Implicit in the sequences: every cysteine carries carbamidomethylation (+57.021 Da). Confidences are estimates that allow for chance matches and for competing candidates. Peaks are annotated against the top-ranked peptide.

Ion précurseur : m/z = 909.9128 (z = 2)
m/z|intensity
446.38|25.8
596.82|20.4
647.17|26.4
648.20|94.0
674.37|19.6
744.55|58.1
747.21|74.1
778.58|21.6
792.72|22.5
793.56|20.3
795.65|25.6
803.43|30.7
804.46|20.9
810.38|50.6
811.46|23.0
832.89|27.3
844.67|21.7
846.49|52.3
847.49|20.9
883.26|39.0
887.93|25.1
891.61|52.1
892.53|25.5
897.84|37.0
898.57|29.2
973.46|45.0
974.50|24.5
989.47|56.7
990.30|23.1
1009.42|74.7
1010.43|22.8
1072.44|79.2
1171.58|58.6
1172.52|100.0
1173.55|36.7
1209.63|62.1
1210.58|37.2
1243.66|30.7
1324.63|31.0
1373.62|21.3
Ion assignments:
| m/z | ion |
|---|---|
| 647.17 | b6 |
| 648.20 | y6 |
| 747.21 | y7 |
| 810.38 | b7 |
| 811.46 | b7 M+1 |
| 846.49 | y8 |
| 847.49 | y8 M+1 |
| 973.46 | b8 |
| 974.50 | b8 M+1 |
| 1009.42 | y9 |
| 1010.43 | y9 M+1 |
| 1072.44 | b9 |
| 1171.58 | b10 |
| 1172.52 | y10 |
| 1173.55 | y10 M+1 |
| 1243.66 | y11 |
| 1373.62 | a12 |
Sequence: DIFEAAYYVVDDGEGR (0.90)
Modified residues: none; Elemental formula: C81H115N19O29; Theoretical neutral mass: 1817.8108 Da; Error: +0.1 ppm; Bond coverage: 6 of 15; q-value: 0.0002; From protein: Uncharacterized protein (KP509_03G026300, A0A8T2V4Z3); Residues: 408-423; Organism: Ceratopteris richardii; Measured neutral mass: 1817.811 Da; Residues whose order the peaks leave open: D1-A5, D11-R16

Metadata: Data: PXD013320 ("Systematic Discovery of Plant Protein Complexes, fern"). Sample source (organism): Ceratopteris richardii. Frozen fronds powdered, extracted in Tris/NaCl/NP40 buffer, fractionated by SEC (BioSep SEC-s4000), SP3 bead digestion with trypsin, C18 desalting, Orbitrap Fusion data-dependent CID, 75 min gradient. Experimental condition: run type: fraction series; material: frond extract; extract: native extract, size exclusion chromatography. The protease here was trypsin. MS/MS acquired on Orbitrap Fusion. Fragment m/z values are accurate only to about 0.5.